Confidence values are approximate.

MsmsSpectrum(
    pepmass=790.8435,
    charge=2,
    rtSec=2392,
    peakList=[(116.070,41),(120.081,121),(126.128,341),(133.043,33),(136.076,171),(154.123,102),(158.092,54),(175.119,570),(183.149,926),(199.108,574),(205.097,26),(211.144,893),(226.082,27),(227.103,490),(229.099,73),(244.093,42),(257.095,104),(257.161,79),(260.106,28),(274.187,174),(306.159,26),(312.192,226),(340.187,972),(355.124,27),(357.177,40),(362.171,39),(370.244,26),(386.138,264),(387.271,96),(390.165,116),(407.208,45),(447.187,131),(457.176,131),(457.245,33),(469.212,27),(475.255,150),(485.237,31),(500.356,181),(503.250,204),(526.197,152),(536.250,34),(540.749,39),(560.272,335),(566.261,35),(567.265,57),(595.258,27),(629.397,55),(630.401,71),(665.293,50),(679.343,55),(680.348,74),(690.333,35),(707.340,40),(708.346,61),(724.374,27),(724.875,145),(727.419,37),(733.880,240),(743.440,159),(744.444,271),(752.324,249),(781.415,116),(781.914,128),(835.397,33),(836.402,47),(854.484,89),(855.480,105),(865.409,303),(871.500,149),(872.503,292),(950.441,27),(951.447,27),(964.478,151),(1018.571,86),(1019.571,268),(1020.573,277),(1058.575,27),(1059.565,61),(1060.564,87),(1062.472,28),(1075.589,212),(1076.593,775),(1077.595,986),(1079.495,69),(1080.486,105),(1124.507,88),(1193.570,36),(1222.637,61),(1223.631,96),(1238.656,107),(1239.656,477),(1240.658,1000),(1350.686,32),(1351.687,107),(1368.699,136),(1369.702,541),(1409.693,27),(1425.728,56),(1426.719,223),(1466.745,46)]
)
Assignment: C(+39.99)LEAC(+57.02)VISEETMR
Certainty: 40%
Next best: anything else, 60%
Precursor neutral mass: 1579.672 Da
Identified fragments: 133.04 imm(C(cam)), 158.09 y1-NH3, 175.12 y1, 229.10 a2, 257.10 b2, 306.16 y2, 386.14 b3, 407.21 y3, 457.18 b4, 536.25 y4, 665.29 y5, 752.32 y6, 865.41 y7, 964.48 y8, 1124.51 y9

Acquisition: Digestion enzyme: trypsin. Run on Q Exactive.